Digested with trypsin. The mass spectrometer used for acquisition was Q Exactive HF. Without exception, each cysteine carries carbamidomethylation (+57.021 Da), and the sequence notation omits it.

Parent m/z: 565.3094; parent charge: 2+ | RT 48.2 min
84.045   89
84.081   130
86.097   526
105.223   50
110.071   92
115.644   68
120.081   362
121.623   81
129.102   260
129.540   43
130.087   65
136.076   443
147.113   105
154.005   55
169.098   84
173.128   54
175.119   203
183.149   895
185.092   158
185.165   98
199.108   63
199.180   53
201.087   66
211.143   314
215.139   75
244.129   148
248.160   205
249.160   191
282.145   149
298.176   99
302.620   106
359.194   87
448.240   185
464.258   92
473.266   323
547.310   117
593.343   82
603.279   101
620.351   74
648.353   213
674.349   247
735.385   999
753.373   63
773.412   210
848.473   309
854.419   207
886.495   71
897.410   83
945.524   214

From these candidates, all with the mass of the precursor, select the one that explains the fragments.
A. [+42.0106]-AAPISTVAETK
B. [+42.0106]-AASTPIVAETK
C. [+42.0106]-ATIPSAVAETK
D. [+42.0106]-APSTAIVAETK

Option: A; peptide: [+42.0106]-AAPISTVAETK. b and y ions matched: 11 for A, 7 for B, 4 for C and 4 for D.

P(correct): 99%
Explained peaks: y1+ at 147.113; y2+ at 248.160; y4+ at 448.240; y5+ at 547.310; y6+ at 648.353; y7+ at 735.385; y8+ at 848.473; y9+ at 945.524; y9++ at 473.266; b2+ at 185.092; b3+ at 282.145; y1-H2O+ at 129.102; y1-NH3+ at 130.087; y3-H2O+ at 359.194; int. AP at 169.098; int. PI-CO at 183.149; int. AE at 201.087; int. PI at 211.143; int. PIS at 298.176; Imm-E-H2O at 84.045; Imm-K-NH3 at 84.081; Imm-L/I at 86.097
Further peaks fit a co-eluting peptide: SGVIVGDDVLR [z=2] - y1+ at 175.119; b3+ at 244.129; y6+ at 674.349; y7+ at 773.412; y8+ at 886.495